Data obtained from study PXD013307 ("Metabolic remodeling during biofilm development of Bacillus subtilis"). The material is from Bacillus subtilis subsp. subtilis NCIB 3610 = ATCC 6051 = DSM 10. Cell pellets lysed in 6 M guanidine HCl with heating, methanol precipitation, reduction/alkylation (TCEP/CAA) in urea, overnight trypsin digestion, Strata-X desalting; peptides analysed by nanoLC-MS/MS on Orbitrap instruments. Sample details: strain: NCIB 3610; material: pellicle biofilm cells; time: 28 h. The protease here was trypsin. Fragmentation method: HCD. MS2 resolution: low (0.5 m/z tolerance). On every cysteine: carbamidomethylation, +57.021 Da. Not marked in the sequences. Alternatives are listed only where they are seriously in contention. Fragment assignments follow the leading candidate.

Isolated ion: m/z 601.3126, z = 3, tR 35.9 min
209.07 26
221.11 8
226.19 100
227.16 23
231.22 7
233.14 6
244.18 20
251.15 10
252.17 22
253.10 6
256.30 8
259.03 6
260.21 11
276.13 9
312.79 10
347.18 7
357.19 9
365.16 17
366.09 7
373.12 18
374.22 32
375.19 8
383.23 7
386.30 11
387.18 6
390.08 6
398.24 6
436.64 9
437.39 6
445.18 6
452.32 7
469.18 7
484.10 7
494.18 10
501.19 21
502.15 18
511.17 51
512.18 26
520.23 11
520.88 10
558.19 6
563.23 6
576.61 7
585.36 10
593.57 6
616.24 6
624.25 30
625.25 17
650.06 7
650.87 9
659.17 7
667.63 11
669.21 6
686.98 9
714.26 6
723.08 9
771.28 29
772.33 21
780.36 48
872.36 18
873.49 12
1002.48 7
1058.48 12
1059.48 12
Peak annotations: 260.21 -> y2+ +LK | 374.22 -> y3+ +N | 511.17 -> y4+ +H | 256.30 -> y4++ | 624.25 -> y5+ +I | 312.79 -> y5++ | 771.28 -> y6+ +F | 386.30 -> y6++ | 872.36 -> y7+ +T | 436.64 -> y7++ | 501.19 -> y8++ +E | 1058.48 -> y9+ +G | 667.63 -> y11++ +FQ | 780.36 -> y13++ +PQ | 244.18 -> b2+ +DK | 469.18 -> b4+ +PQ | 616.24 -> b5+ +F | 357.19 -> y3-NH3+ | 494.18 -> y4-NH3+ | 226.19 -> b4-H2O++ or b2-H2O+ | 375.19 -> y3+ isotope | 873.49 -> y7+ isotope
Ranking:
1) DKPQFQGETFIHNLK | 99%
Modifications: none; Chemical formula: C82H124N22O24; Calculated monoisotopic mass: 1800.9159 Da; Precursor error: +0.0 ppm; Explained intensity: 52%; Backbone bonds with an ion: 11 of 14; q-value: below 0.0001; From protein: Uncharacterized oxidoreductase YccK (yccK, P46905); Location: 229-243; Taxon: Bacillus subtilis; Observed mass: 1800.916 Da; Residues the ladder does not order: D1-K2, P3-Q4, L14-K15